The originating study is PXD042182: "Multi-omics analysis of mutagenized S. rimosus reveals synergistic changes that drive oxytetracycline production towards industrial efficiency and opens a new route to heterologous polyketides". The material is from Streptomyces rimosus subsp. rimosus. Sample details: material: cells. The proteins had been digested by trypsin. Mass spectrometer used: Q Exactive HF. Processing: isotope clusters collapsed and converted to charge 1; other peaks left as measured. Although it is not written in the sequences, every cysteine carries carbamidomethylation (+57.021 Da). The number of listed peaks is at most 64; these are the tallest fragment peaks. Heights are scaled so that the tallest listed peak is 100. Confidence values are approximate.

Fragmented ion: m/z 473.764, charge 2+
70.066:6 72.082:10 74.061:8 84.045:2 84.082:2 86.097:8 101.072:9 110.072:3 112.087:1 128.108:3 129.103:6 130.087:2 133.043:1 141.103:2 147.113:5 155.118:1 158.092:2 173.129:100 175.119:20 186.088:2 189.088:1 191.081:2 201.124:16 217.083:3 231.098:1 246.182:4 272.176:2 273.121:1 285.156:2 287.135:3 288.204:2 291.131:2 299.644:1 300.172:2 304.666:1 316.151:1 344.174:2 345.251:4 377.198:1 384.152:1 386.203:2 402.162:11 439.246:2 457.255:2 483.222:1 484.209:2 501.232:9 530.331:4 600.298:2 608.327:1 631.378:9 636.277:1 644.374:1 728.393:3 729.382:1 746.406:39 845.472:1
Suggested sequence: TVDTGQVVK (99%)
Elemental formula: C40H71N11O15
Bonds covered: 7 of 8
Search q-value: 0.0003
Organism: Streptomyces rimosus
Measured neutral mass: 945.513 Da
Peak annotations: immonium V = 72.082, a1 = 74.061, immonium Q-NH3 = 84.045, immonium K-NH3 = 84.082, immonium Q = 101.072, y1-H2O = 129.103, y1-NH3 = 130.087, y1 = 147.113, int(GQ-CO) = 158.092, a2 = 173.129, int(GQ) = 186.088, int(DT-CO) = 189.088, b2 = 201.124, int(DT) = 217.083, y2 = 246.182, int(GQV) = 285.156, int(TGQ) = 287.135, b3 = 316.151, y3 = 345.251, int(TGQV) = 386.203, int(DTGQ) = 402.162, y5 = 530.331, y6 = 631.378, y7-H2O = 728.393, y7-NH3 = 729.382, y7 = 746.406, y8 = 845.472